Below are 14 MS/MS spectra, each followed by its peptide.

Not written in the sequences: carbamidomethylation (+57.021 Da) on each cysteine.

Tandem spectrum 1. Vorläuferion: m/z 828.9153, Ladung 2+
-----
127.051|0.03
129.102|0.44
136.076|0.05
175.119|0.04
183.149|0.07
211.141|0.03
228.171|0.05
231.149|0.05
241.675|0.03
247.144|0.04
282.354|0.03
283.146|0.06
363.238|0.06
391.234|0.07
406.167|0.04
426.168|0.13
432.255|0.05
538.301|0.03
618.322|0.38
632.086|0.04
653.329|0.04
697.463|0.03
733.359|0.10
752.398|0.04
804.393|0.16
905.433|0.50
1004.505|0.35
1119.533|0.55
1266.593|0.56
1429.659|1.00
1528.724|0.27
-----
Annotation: Imm-Y 136.076; y1 175.119; b2-17 211.141; b2 228.171; a3 363.238; b3 391.234; int. YFD 426.168; y4 432.255; b4 538.301; y6 618.322; b5 653.329; y7 733.359; b6 752.398; y8 804.393; y9 905.433; y10 1004.505; y11 1119.533; y12 1266.593; y13 1429.659; y14 1528.724
Suggested sequence: KVYFDVTADGESLGR [firm]
Modified residues: none
Molecular formula: C73H113N19O25
Explained intensity: 84%
Species: Trichoplusia ni

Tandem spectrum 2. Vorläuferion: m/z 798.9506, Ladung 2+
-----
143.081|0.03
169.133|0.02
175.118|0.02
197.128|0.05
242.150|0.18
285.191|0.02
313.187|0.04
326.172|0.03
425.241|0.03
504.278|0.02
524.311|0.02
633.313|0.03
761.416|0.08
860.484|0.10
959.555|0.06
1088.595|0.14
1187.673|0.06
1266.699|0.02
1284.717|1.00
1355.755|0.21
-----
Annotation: b2 143.081; int. PV-28 169.133; y1 175.118; int. PV 197.128; b3 242.150; a4 285.191; b4 313.187; int. PVE 326.172; int. PVEV 425.241; y4 504.278; int. PVEVV 524.311; y6 761.416; y7 860.484; y8 959.555; y9 1088.595; y10 1187.673; y11-18 1266.699; y11 1284.717; y12 1355.755
Suggested sequence: AAVAPVEVVKEEVTR [firm]
Modified residues: none
Molecular formula: C70H121N19O23
Explained intensity: 99%
Species: Trichoplusia ni

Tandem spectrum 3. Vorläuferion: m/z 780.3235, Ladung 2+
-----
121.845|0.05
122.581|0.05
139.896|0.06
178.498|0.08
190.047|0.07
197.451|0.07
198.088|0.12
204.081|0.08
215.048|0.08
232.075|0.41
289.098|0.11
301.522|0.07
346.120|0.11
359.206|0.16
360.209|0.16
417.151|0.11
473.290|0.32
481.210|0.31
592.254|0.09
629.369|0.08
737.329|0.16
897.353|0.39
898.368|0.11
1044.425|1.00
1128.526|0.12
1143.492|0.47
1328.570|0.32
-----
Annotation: a2 204.081; b2 232.075; b3 289.098; int. CGQ 346.120; b4 417.151; y4 481.210; y6 737.329; y7 897.353; y8 1044.425; y9 1143.492; y11 1328.570
Suggested sequence: ACGQVFCQQCSSK [firm]
Modified residues: only the fixed ones
Molecular formula: C61H98N20O22S3
Explained intensity: 67%
Species: Trichoplusia ni

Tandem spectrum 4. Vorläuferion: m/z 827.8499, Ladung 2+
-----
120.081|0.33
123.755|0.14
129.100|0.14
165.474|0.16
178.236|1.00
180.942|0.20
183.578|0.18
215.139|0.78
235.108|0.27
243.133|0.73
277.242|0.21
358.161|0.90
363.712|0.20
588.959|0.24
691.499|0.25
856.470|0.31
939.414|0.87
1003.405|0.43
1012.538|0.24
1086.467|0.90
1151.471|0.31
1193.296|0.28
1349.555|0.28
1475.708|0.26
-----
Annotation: Imm-F 120.081; a2 215.139; b2 243.133; b3 358.161; y8 1003.405; y9-64 1086.467
Suggested sequence: LEDFFTM[+15.9949]DNSEYK [good]
Modified residues: oxidation on M7
Molecular formula: C73H103N15O27S
Explained intensity: 42%

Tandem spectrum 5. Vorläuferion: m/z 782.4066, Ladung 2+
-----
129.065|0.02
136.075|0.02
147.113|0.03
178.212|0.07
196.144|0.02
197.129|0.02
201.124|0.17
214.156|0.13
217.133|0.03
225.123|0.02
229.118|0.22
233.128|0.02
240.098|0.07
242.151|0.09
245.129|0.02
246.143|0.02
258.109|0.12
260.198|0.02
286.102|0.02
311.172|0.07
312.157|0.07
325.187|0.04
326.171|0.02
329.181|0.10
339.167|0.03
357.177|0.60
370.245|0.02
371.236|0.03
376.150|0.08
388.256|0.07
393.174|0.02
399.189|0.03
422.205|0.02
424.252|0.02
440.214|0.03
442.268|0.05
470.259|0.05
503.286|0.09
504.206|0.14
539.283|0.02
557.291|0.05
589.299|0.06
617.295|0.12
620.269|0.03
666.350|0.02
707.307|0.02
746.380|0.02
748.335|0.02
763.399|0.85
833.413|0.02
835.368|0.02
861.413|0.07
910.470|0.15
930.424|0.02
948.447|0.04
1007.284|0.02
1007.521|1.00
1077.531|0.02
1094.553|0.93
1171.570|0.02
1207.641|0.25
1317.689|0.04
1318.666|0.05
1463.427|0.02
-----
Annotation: Imm-Y 136.075; y1 147.113; a2 201.124; int. QI-28 214.156; int. PF-28 217.133; b2 229.118; int. EQ-18 240.098; int. QI 242.151; int. PF 245.129; int. EQ 258.109; y2 260.198; a3 329.181; b3-18 339.167; b3 357.177; y3-18 370.245; int. PYD 376.150; y3 388.256; a4 442.268; b4 470.259; y4 503.286; int. PYDQ 504.206; b5-18 539.283; b5 557.291; int. PYDQI 617.295; int. PFPYD 620.269; y5 666.350; y6-17 746.380; int. PFPYDQ 748.335; y6 763.399; y7 910.470; y8 1007.521; y9-17 1077.531; y9 1094.553; y10 1207.641; y11-18 1317.689; y11-17 1318.666
Suggested sequence: VEQISPFPYDQIK [firm]
Modified residues: none
Molecular formula: C73H110N16O22
Explained intensity: 87%
Species: Trichoplusia ni

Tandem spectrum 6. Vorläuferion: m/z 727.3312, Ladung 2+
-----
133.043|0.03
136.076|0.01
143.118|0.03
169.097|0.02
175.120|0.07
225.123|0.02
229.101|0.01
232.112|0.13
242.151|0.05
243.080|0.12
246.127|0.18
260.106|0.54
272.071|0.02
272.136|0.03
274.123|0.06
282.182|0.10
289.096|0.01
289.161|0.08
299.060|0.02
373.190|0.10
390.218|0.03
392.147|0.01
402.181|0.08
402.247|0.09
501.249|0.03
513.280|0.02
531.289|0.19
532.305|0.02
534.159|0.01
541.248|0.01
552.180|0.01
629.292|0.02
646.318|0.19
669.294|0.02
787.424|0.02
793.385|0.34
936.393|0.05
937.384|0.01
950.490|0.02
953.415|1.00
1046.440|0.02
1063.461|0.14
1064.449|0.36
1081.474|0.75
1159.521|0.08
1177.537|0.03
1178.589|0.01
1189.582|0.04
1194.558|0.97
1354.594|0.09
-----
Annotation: Imm-C(cam) 133.043; y1 175.120; a2 232.112; int. LQ 242.151; int. CL-28 246.127; b2 260.106; y2-17 272.136; int. CL 274.123; int. QC 289.096; y2 289.161; b3 373.190; int. FDE 392.147; int. CLQ 402.181; y3 402.247; b4 501.249; y4-18 513.280; y4 531.289; int. CFDE 552.180; y5-17 629.292; y5 646.318; y6 793.385; y7-17 936.393; y7 953.415; y8-18 1063.461; y8-17 1064.449; y8 1081.474; y9-17 1177.537; y9 1194.558; y10 1354.594
Suggested sequence: VCLQCFDELNR [firm]
Modified residues: only the fixed ones
Molecular formula: C60H96N18O20S2
Explained intensity: 90%
Species: Trichoplusia ni

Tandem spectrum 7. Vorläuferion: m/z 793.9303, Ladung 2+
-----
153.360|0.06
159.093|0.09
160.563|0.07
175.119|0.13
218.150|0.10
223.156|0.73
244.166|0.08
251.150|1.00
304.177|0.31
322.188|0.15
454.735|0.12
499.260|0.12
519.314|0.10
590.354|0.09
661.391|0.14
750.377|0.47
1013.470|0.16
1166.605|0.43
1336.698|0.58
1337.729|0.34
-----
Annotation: y2 218.150; a2 223.156; b2 251.150; b3-18 304.177; b3 322.188; b9-18^2 454.735; b10^2 499.260; y5 519.314; y6 590.354; y7 661.391; y12 1166.605; y14 1336.698
Suggested sequence: HLAVGDFSVAASTLAK [good]
Modified residues: none
Molecular formula: C71H115N19O22
Explained intensity: 73%
Species: Trichoplusia ni

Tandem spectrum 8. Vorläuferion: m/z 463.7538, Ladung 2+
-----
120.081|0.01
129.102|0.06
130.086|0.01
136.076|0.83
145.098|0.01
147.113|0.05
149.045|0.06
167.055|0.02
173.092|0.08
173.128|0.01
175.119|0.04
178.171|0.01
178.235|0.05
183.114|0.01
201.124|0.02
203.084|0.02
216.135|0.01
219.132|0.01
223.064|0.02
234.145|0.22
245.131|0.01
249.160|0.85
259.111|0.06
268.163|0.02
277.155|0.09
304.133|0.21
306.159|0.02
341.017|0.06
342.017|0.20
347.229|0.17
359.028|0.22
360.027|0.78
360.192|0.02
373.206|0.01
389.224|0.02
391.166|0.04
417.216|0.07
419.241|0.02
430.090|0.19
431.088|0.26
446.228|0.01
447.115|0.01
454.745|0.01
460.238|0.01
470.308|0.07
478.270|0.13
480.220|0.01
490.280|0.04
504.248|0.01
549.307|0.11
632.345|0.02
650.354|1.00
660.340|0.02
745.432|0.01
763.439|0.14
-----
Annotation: y1-18 129.102; y1-17 130.086; Imm-Y 136.076; int. TA-28 145.098; y1 147.113; int. TA 173.092; int. LS-28 173.128; int. LS-18 183.114; int. LS 201.124; int. AM 203.084; y2-18 216.135; y2 234.145; int. ML 245.131; a2 249.160; b2 277.155; int. TAM 304.133; y3 347.229; b3-18 360.192; int. ITAM 417.216; precursor-18^2 454.745; y4 478.270; y5 549.307; y6-18 632.345; y6 650.354; y7-18 745.432; y7 763.439
Suggested sequence: YITAMLSK [firm]
Modified residues: none
Molecular formula: C42H71N9O12S
Explained intensity: 65%

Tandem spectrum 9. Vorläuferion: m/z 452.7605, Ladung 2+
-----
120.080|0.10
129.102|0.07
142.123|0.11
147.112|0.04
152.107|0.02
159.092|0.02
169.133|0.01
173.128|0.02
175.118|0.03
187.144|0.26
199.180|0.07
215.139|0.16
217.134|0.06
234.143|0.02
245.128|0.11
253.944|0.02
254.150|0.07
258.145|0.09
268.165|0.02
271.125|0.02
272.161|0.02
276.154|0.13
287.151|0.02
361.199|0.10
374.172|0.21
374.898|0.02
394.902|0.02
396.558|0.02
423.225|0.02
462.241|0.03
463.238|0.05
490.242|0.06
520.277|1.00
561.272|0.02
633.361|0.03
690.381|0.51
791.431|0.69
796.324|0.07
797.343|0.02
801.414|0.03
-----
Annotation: Imm-F 120.080; y1-18 129.102; y1 147.112; a2 187.144; b2 215.139; int. PF-28 217.134; int. PF 245.128; b3-18 254.150; y2-18 258.145; int. GLP 268.165; b3 272.161; y2 276.154; int. PFE 374.172; y3 423.225; y4 520.277; y5 633.361; y6 690.381; y7 791.431
Suggested sequence: ITGLPFEK [firm]
Modified residues: none
Molecular formula: C43H69N9O12
Explained intensity: 82%
Species: Trichoplusia ni

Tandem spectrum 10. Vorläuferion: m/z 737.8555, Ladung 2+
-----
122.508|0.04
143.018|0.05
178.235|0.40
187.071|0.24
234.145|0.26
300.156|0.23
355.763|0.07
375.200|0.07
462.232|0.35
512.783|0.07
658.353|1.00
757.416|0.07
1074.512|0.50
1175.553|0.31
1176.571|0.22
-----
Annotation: b2 187.071; b3 300.156; y4 375.200; y5 462.232; y7 658.353; y8 757.416; y11 1074.512; y12 1175.553
Suggested sequence: DALTSDDVPVSGGNK [firm]
Modified residues: none
Molecular formula: C60H99N17O26
Explained intensity: 71%
Species: Trichoplusia ni

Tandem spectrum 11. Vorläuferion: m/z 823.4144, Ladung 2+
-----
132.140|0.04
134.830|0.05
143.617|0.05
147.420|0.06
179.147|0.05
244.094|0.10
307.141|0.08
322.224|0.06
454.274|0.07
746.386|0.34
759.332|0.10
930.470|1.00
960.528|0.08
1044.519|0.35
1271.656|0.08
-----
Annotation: b3-18 244.094; y2 307.141; y6 746.386; y8 930.470; y9 1044.519; y11 1271.656
Suggested sequence: SSSLNLNPSPTLQCK [good]
Modified residues: only the fixed ones
Molecular formula: C68H116N20O25S
Explained intensity: 78%
Species: Trichoplusia ni

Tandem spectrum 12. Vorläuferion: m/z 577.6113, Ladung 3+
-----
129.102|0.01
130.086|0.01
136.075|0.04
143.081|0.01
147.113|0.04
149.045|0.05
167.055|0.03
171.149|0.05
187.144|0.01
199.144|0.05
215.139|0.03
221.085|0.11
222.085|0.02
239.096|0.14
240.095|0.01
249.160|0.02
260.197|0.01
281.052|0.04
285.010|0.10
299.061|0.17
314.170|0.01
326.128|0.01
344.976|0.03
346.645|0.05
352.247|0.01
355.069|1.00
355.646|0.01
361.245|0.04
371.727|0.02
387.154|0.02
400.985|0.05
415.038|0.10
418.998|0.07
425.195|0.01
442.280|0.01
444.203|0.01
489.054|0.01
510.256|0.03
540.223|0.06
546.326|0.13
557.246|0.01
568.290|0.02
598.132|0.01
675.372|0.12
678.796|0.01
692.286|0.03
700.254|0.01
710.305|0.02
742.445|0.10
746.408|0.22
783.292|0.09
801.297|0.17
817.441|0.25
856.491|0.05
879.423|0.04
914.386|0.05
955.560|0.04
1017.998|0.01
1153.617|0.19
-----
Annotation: y1-18 129.102; y1-17 130.086; y1 147.113; y2 260.197; b3 326.128; y3 361.245; b4 425.195; b5 540.223; y5 546.326; y6 675.372; b6 700.254; y7 746.408; b7-18 783.292; b7 801.297; y8 817.441; b8 914.386
Suggested sequence: GMHVDCTLAAEGQTLK [firm]
Modified residues: only the fixed ones
Molecular formula: C71H119N21O25S2
Explained intensity: 31%

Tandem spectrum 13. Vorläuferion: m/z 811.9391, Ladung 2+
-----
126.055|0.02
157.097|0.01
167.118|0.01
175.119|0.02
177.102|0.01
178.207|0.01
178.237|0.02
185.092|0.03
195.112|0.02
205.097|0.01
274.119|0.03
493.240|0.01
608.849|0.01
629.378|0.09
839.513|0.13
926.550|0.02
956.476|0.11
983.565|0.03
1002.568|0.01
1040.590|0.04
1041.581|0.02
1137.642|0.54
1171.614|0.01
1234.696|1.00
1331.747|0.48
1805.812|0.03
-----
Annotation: int. SP-28 157.097; int. PP-28 167.118; y1 175.119; a2 177.102; int. SP 185.092; int. PP 195.112; b2 205.097; b3-18 274.119; int. PPPGGS 493.240; y12-18^2 608.849; y5 629.378; y7 839.513; y8 926.550; y9 983.565; y10 1040.590; y11 1137.642; y12 1234.696; y13 1331.747
Suggested sequence: GFSPPPGGSPLPPFLR [firm]
Modified residues: none
Molecular formula: C78H115N19O19
Explained intensity: 92%
Species: Trichoplusia ni

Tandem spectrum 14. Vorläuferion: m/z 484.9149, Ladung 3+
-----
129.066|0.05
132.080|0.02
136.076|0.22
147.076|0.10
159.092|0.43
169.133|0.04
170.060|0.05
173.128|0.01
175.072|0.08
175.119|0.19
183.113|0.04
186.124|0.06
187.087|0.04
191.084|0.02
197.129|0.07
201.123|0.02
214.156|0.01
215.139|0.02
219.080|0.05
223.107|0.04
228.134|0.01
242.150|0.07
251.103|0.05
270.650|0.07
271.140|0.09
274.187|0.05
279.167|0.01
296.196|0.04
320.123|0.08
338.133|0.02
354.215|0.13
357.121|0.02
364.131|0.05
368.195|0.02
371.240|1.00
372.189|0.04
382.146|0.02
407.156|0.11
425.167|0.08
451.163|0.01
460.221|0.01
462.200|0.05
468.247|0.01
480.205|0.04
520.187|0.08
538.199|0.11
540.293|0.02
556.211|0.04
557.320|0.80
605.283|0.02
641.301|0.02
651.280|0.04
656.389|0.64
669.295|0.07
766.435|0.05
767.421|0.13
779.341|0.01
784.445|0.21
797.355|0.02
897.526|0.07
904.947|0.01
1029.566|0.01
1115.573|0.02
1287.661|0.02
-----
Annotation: Imm-Y 136.076; a2 147.076; Imm-W 159.092; int. PV-28 169.133; b2 175.072; y1 175.119; y3^2 186.124; int. SM-28 191.084; int. PV 197.129; int. LQ-28 214.156; int. SM 219.080; int. SY-28 223.107; int. QV 228.134; int. LQ 242.150; int. SY 251.103; y4-17^2 270.650; y2 274.187; y4^2 279.167; b3-18 320.123; b3 338.133; y3-17 354.215; int. YSM-18 364.131; y3 371.240; int. YSM 382.146; b4-18 407.156; b4 425.167; int. SMLQ 460.221; b5-18 538.199; y4-17 540.293; b5 556.211; y4 557.320; a6 641.301; b6-18 651.280; y5 656.389; b6 669.295; y6-17 767.421; b7-18 779.341; y6 784.445; b7 797.355; y7 897.526
Suggested sequence: SSYSMLQVWPVR [firm]
Modified residues: none
Molecular formula: C66H101N17O18S
Explained intensity: 87%
Species: Trichoplusia ni

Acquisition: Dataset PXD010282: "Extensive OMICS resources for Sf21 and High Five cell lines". Species listed for the study: Spodoptera frugiperda and Trichoplusia ni. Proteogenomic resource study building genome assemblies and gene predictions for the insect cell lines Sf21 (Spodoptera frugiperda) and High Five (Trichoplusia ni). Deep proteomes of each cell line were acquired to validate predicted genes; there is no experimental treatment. Enzyme used for proteolysis: trypsin. The peak lists were processed by MaxQuant, which moves fragments of known charge to their 1+ m/z.